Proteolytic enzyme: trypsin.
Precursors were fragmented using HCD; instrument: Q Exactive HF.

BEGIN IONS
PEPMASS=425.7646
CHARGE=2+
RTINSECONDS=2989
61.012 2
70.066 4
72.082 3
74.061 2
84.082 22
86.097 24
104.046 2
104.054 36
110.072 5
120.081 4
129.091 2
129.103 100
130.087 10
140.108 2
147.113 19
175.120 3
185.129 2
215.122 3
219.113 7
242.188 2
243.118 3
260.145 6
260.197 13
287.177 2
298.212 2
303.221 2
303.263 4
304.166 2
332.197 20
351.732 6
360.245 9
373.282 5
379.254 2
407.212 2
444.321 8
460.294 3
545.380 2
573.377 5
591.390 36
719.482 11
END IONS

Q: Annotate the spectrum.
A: 147.113 y1, 260.197 y2, 373.282 y3, 444.321 y4, 591.390 y5, 719.482 y6, 360.245 y6^2+, 260.145 b2, 407.212 b3, 129.103 y1-H2O, 130.087 y1-NH3, 242.188 y2-H2O, 351.732 y6-NH3^2+, 243.118 b2-NH3, 185.129 int(AL), 219.113 int(FA), 298.212 int(ALL), 332.197 int(FAL), 460.294 int(KFAL), 84.082 imm. K-NH3, 86.097 imm. L/I, 104.054 imm. M, 120.081 imm. F

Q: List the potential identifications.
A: MKFALLK
ID confidence: very high

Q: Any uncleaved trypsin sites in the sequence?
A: Uncut after K2; total 1.

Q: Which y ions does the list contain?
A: y1, y2, y3, y4, y5 and y6.

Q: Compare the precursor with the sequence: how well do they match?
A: By calculation the m/z is 425.7646, which means an error of 0.0 ppm.